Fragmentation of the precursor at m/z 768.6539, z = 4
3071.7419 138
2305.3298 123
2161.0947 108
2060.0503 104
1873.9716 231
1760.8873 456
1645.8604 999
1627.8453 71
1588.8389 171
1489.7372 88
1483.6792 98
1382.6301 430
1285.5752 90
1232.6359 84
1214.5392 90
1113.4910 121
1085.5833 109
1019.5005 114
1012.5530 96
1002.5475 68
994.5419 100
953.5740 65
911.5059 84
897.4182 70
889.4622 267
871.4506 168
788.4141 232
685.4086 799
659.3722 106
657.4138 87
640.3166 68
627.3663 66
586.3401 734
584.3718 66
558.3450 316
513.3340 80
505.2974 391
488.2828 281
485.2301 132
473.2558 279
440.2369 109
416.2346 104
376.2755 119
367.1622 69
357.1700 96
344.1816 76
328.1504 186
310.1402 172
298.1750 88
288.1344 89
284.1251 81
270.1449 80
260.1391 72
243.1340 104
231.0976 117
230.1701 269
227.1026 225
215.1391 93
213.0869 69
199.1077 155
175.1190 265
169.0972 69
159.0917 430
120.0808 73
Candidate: [TMT6plex]-ADGIVPETWIDGPK[TMT6plex]DTSVEDALER, 0.99
Precursor mass error: +0.0 ppm | Matched intensity: 65% | Cleavages seen: 13 of 23 | Residues the ladder does not order: A1-D2, P6-E7, P13-D15, T16-D20, A21-E23
Marked peaks:
159.09	immonium W
175.12	y1
199.11	PE-CO internal
213.09	ET-H2O internal
215.14	LE-CO internal
227.10	PE internal
230.17	intact tag
231.10	ET internal
243.13	LE internal
260.14	TW-CO internal
288.13	TW internal
310.14	PET-H2O internal
328.15	PET internal
416.23	b2
473.26	b3
488.28	y4
558.35	a4
586.34	b4
627.37	DGPK[TMT6plex] internal
657.41	a5
685.41	b5
911.51	b7
994.54	b8-H2O
1012.55	b8
1019.50	y9
1588.84	y12
1627.85	y13-H2O
1645.86	y13
1760.89	y14
1873.97	y15
2060.05	y16
2161.09	y17

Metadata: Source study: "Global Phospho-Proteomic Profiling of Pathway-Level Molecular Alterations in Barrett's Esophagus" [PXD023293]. Sample source (organism): Homo sapiens. Digestion: trypsin. The experiment used Q Exactive HF-X as its mass spectrometer. Multiply charged fragments may be listed at their singly charged m/z, since the data were charge-deconvoluted.